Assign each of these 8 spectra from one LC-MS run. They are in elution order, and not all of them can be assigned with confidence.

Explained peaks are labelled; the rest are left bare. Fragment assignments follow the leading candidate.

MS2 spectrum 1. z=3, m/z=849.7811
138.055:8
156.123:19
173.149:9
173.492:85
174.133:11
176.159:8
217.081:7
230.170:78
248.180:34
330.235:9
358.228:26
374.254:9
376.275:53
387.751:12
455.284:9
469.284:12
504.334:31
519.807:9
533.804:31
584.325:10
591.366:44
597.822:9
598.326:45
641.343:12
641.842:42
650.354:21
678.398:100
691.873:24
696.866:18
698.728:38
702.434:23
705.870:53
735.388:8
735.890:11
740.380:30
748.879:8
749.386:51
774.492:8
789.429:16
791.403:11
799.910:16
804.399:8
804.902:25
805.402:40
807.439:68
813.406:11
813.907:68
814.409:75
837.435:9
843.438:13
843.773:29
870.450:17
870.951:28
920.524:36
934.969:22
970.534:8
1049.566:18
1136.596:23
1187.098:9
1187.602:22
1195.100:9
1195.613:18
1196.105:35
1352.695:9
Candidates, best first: no peptide assigned

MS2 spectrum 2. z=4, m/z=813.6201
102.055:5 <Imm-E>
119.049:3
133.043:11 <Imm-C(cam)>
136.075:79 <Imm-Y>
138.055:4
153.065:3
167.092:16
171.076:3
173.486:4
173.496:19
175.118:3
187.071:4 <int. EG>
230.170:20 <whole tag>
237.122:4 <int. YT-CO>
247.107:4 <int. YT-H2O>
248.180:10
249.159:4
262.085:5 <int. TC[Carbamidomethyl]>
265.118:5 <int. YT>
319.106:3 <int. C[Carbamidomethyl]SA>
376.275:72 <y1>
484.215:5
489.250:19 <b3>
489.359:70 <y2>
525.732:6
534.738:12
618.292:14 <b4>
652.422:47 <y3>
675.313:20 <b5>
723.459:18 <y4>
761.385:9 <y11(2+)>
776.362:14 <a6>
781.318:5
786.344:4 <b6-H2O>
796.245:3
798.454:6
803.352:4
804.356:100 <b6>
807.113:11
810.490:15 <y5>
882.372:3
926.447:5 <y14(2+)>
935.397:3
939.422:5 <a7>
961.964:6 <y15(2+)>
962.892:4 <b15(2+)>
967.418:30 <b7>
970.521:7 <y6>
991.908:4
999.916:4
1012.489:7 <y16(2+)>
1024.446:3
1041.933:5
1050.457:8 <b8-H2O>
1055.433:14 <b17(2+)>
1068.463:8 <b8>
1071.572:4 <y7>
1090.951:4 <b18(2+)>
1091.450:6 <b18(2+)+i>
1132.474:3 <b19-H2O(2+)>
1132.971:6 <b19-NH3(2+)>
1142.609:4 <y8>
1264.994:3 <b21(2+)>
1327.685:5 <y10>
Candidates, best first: {"[TMT6plex]-SGDEGEYTC[Carbamidomethyl]TASNEH[Carbamidomethyl]GQATC[Carbamidomethyl]SAYLK[TMT6plex]": "75%"}

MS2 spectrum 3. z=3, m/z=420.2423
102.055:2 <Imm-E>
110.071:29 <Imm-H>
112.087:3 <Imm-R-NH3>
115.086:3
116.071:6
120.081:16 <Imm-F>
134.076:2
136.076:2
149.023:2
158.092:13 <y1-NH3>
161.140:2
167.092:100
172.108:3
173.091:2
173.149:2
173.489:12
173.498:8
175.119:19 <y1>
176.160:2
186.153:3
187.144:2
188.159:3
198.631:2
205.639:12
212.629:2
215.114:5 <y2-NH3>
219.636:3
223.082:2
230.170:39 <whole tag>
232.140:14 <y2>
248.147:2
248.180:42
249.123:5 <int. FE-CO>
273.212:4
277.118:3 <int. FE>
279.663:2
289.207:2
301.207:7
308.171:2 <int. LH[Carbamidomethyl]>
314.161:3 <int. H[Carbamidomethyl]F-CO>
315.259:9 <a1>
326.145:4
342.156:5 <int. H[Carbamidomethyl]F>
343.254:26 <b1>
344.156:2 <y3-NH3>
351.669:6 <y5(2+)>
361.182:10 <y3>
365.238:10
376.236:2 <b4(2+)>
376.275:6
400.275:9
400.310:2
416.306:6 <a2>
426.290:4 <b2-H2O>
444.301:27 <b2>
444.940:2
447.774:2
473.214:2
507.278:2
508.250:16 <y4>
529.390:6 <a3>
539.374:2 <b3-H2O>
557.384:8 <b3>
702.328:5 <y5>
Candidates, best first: {"[TMT6plex]-LTLH[Carbamidomethyl]FEGR": "90%"}
Molecular formula: C54[13C]4H92N15[15N]O15
Taxon: Sus scrofa
Order taken from the database: none

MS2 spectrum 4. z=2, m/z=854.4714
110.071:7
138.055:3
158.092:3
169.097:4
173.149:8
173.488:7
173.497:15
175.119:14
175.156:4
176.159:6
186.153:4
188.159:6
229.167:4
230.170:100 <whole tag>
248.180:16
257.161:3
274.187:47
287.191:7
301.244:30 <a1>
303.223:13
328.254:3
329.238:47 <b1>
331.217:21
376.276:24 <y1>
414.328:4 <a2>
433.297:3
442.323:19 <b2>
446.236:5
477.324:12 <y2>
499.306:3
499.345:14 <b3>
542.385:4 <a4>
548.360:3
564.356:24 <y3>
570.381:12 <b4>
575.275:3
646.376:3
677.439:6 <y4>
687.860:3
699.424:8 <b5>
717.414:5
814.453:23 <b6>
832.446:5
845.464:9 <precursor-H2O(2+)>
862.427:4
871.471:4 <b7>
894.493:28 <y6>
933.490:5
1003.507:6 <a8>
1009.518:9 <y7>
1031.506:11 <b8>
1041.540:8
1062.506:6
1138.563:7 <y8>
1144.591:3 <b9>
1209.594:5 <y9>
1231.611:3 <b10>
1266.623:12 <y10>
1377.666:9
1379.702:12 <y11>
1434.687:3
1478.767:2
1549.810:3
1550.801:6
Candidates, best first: {"[TMT6plex]-VLGAEDGC[Carbamidomethyl]ISTK[TMT6plex]": "99%"}
Molecular formula: C67[13C]8H128N16[15N]2O24S
Taxon: Sus scrofa
Order taken from the database: none

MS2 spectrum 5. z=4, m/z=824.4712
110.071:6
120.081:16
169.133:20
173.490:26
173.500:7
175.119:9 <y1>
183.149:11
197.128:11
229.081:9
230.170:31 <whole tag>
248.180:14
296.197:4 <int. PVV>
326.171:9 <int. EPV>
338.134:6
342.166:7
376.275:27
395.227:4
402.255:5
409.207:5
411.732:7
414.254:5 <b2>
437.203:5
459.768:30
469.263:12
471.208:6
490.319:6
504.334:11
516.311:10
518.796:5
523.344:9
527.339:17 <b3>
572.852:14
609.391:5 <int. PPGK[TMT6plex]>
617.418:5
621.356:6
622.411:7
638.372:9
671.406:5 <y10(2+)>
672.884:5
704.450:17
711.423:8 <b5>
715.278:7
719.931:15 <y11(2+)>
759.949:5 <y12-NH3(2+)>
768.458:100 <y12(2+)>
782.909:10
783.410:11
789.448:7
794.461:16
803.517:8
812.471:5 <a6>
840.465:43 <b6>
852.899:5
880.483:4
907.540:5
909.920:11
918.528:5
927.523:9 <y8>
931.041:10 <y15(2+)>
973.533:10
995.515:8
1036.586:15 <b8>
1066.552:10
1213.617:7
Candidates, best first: {"[TMT6plex]-PSLPSEPVVALDPIDPPGK[TMT6plex]PEVINVTR": "90%"}
Molecular formula: C144[13C]8H250N34[15N]2O44
Order taken from the database: P1-S2, P4-S5, P7-V8, V9-D12, P13-D15, G18-K19, P20-T26

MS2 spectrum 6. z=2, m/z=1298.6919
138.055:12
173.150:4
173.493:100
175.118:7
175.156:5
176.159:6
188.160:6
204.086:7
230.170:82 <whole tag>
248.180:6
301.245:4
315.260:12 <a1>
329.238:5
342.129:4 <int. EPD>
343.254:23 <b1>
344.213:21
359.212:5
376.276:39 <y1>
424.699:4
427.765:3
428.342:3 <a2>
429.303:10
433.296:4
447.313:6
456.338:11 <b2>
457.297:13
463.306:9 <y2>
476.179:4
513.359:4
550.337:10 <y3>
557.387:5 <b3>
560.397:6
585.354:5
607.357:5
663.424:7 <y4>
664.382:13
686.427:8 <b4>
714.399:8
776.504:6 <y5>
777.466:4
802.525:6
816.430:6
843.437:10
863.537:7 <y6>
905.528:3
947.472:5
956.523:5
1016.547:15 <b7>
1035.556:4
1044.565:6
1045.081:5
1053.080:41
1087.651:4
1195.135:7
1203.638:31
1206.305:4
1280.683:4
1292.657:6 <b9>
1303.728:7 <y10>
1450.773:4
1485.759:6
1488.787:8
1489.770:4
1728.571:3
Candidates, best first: {"[TMT6plex]-LLTETNDFEPDEVSLLSSK[TMT6plex] isolated at M+1": "99%"}
Molecular formula: C109[13C]8H189N23[15N]2O40
Order taken from the database: T5-D7, F8-E9, P10-V13

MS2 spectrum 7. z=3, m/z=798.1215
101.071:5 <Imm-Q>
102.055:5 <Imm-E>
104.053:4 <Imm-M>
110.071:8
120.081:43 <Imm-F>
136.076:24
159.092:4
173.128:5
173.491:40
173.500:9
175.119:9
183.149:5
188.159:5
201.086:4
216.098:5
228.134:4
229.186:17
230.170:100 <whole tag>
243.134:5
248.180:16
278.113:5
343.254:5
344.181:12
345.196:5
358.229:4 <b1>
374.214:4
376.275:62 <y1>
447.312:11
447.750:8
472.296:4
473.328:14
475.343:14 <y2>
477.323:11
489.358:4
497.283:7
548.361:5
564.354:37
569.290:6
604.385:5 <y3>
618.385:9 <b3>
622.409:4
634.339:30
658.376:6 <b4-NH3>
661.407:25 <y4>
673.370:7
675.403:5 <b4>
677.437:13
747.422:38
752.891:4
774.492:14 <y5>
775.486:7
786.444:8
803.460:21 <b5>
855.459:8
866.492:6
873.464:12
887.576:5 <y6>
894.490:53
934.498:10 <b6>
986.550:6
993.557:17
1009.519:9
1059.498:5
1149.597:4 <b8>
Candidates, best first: {"[TMT6plex]-QFLGQMSQLNQLLGEVK[TMT6plex] isolated at M+1": "99%"}
Molecular formula: C101[13C]8H181N25[15N]2O30S
Order taken from the database: F2-L3, S7-Q8, L9-Q11

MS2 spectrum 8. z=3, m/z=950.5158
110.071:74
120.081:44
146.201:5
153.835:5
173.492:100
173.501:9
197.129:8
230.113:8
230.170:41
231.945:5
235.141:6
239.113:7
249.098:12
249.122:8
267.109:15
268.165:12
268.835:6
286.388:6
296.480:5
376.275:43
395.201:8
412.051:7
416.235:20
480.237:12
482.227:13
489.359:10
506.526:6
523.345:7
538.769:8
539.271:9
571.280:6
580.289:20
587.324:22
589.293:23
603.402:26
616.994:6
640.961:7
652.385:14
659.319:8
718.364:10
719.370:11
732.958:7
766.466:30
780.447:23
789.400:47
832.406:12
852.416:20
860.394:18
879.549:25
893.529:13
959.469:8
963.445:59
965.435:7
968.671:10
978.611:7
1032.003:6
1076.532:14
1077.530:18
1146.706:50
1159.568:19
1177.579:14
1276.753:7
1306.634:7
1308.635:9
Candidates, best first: not identified

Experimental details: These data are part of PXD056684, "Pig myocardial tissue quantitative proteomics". The sample under study is from Sus scrofa domesticus. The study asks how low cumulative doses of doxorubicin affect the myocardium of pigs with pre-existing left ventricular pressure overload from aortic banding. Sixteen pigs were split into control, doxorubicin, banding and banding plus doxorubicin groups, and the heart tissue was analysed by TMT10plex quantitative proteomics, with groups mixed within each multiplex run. The sample: strain: Large White; material: myocardial tissue. Proteins were cut into peptides with trypsin. For these measurements the instrument was Orbitrap Fusion and fragmentation was done by HCD.